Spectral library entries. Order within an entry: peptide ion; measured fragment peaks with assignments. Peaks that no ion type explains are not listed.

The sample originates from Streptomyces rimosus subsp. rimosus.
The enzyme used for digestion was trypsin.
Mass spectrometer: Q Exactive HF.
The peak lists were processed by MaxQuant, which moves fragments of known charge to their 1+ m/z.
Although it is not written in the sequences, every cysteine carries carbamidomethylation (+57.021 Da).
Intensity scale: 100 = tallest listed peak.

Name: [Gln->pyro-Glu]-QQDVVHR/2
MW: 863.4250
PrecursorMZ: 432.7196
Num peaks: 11
72.082 30 imm V
84.045 5 a1
110.072 12 imm H
112.088 8 imm R-NH3
158.093 14 y1-NH3
175.120 100 y1
240.099 5 b2
312.178 13 y2
355.126 7 b3
411.247 11 y3
625.343 3 y5
P(correct): 0.99